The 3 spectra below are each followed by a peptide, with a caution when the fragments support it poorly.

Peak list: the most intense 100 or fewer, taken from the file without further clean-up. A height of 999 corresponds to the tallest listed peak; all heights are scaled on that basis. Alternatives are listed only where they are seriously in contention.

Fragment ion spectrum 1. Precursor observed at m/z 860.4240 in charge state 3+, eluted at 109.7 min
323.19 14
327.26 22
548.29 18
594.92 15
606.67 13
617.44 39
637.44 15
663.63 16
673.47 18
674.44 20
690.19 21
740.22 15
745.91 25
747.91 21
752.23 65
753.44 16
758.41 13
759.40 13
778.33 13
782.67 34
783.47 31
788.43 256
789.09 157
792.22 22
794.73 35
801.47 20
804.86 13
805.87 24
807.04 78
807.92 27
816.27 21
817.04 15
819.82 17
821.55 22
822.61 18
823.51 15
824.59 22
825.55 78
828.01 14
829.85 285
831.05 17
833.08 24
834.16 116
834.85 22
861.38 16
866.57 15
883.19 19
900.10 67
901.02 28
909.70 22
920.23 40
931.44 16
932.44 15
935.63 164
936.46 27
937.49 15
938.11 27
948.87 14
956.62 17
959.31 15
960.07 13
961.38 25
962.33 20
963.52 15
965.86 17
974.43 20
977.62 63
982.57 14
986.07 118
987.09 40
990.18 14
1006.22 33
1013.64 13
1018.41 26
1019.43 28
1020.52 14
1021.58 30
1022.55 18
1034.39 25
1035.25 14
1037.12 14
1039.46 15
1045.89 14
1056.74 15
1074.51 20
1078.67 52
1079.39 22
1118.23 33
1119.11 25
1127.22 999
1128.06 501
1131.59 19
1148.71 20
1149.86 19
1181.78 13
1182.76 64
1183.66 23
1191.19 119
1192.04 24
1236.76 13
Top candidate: VVQPNATAWSEAGH[Carbamidomethyl]ISAWQQWR
How sure: 50%
Alternatives: VVQPNATAWSE[Carbamidomethyl]AGHISAWQQWR, probability 10%; other, probability 40%
The doubt is over which residue is modified.
Precursor neutral mass: 2578.250 Da
Assigned peaks for the leading candidate: 327.26 is b3, 617.44 is y4, 788.43 is y20-H2O³⁺, 807.04 is y13²⁺, 900.10 is y14²⁺, 935.63 is y15²⁺, 961.38 is y7, 986.07 is y16²⁺, 1021.58 is y17²⁺, 1074.51 is y8, 1078.67 is y18²⁺, 1127.22 is y19²⁺, 1191.19 is y20²⁺

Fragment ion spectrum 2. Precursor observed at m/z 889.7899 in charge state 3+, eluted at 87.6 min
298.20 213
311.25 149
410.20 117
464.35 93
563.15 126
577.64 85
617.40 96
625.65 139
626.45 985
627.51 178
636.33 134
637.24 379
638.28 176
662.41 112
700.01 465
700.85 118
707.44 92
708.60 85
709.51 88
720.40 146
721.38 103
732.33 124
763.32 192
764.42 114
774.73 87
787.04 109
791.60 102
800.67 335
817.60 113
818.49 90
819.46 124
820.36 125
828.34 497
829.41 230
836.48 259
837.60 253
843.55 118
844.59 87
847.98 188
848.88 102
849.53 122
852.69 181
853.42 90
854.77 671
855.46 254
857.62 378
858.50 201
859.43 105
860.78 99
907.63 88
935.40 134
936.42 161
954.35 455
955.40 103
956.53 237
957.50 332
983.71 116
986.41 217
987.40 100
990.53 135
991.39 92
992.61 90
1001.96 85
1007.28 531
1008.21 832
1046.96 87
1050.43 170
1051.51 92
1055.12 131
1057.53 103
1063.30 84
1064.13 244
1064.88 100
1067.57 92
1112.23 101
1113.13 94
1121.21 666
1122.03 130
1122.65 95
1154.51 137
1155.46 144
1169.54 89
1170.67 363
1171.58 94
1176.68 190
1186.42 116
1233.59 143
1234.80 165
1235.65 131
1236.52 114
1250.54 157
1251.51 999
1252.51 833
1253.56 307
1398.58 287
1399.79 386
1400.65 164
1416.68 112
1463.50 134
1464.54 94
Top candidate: QAQVNLTVVDK[Label:13C(6)15N(2)]PDPPAGTPC[Carbamidomethyl]ASDIR[Label:13C(6)15N(4)]
How sure: 99%
Intensity explained: 47%
Backbone bonds with an ion: 15 of 24
Precursor neutral mass: 2666.348 Da
Assigned peaks: 298.20 is y2, 410.20 is b4-NH3, 626.45 is y12²⁺, 636.33 is b6-H2O, 637.24 is b6-NH3, 638.28 is b6-NH3 isotope, 700.01 is b13-H2O²⁺, 732.33 is y14²⁺, 800.67 is y15²⁺, 828.34 is y7, 829.41 is y7 isotope, 836.48 is b8-H2O, 857.62 is y16²⁺, 907.63 is y17²⁺, 935.40 is b9-H2O, 986.41 is y9, 987.40 is y9 isotope, 1007.28 is y19²⁺, 1050.43 is b10-H2O, 1051.51 is b10-H2O isotope, 1057.53 is y10, 1064.13 is y20²⁺, 1121.21 is y21²⁺, 1154.51 is y11, 1170.67 is y22²⁺, 1176.68 is b23-H2O²⁺ or a11, 1234.80 is y23²⁺, 1251.51 is y12, 1252.51 is y12 isotope, 1416.68 is b13, 1463.50 is y14, 1464.54 is y14 isotope

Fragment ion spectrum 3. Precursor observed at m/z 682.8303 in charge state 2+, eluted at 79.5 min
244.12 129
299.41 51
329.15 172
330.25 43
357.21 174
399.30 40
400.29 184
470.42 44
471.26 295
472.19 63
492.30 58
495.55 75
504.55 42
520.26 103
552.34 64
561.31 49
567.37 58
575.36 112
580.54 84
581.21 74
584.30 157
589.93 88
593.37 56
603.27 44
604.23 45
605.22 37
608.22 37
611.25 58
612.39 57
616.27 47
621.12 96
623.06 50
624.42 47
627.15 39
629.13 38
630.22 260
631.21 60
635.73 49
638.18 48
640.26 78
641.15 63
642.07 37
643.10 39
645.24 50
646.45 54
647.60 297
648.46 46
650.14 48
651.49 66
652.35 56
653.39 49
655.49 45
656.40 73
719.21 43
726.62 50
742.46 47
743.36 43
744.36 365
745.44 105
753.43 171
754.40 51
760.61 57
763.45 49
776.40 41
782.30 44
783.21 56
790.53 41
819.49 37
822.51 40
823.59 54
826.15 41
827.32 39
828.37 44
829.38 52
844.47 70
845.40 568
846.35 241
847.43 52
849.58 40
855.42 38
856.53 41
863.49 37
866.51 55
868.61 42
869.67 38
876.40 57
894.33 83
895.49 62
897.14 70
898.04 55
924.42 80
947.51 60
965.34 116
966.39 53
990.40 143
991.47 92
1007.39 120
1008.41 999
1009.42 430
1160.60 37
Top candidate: DAGIYTC[Carbamidomethyl]IATNR[Label:13C(6)15N(4)]
How sure: 99%
Intensity explained: 51%
Backbone bonds with an ion: 8 of 11
Precursor neutral mass: 1363.646 Da
Assigned peaks: 244.12 is b3, 329.15 is a4, 357.21 is b4, 400.29 is y3, 471.26 is y4, 472.19 is y4 isotope, 492.30 is a5, 520.26 is b5, 584.30 is y5, 589.93 is y10²⁺, 603.27 is b6-H2O, 744.36 is y6, 745.44 is y6 isotope, 828.37 is y7-NH3, 845.40 is y7, 846.35 is y7 isotope, 876.40 is b8-H2O, 894.33 is b8, 947.51 is b9-H2O, 965.34 is b9, 966.39 is b9 isotope, 990.40 is y8-H2O, 1008.41 is y8, 1009.42 is y8 isotope, 1160.60 is y10-H2O

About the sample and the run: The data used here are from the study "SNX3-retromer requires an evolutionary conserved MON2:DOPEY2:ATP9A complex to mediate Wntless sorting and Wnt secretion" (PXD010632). The sample analysed here came from Homo sapiens. The study identifies interaction partners of the retromer-associated sorting nexin SNX3 in human cells to understand how SNX3-retromer sorts the Wnt chaperone Wntless. GFP, GFP-SNX3 and GFP-SNX12 expressing RPE-1 cells were SILAC-labelled, immunoisolated with GFP traps, pooled and analysed together in one multiplexed LC-MS/MS dataset. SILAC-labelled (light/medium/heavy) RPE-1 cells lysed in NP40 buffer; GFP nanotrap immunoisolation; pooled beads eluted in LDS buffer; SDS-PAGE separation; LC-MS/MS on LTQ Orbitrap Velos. Recorded for this sample: strain: RPE-1; material: cell lysate; extract: GFP nanotrap immunoprecipitation; silac channels: GFP (light), GFP-SNX3 (medium), GFP-SNX12 (heavy). Digestion protease: trypsin. Run on LTQ Orbitrap Velos, fragmented with CID. MS2 resolution: low (0.5 m/z tolerance).